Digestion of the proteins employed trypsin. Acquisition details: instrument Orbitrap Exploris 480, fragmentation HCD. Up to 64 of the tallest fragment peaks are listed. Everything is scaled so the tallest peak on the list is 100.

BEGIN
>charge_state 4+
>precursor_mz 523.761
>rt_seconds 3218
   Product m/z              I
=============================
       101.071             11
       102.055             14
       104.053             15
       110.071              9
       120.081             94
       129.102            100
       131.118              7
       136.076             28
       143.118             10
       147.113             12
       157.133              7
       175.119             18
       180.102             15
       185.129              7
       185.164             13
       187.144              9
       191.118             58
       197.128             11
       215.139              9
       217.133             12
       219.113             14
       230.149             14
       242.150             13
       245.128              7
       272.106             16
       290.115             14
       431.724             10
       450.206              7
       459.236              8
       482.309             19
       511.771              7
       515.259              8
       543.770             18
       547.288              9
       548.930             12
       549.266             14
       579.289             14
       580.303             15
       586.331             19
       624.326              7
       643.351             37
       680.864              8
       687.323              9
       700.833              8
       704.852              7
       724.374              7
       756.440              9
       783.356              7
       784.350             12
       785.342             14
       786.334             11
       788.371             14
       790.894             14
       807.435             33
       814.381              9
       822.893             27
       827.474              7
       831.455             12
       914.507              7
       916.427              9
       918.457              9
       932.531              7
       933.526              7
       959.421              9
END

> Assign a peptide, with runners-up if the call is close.
1. AFTKPFNEAGIQTHM[Oxidation]LDR (secure)

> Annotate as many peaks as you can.
m/z 120.081: imm. F
m/z 191.118: a2
m/z 822.893: y14^2+
m/z 543.770: y9^2+
m/z 175.119: y1
m/z 104.053: imm. M
m/z 579.289: y10^2+
m/z 219.113: b2
m/z 102.055: imm. E
m/z 790.894: y14-CH4SO^2+
m/z 549.266: y14^3+ isotope
m/z 788.371: y6
m/z 242.150: int. AGI
m/z 548.930: y14^3+
m/z 101.071: imm. Q
m/z 916.427: y7
m/z 547.288: y10-CH4SO^2+
m/z 687.323: y5
m/z 814.381: y14-NH3^2+
m/z 110.071: imm. H
m/z 700.833: y12^2+
m/z 515.259: y8^2+
m/z 724.374: y6-CH4SO
m/z 511.771: y9-CH4SO^2+
m/z 450.206: y7-NH3^2+
Likely co-fragmented peptide: MSALGPGGLSR (2+), giving b3 290.115, y6 586.331, y7 643.351, y8 756.440, y9 827.474, y10 914.507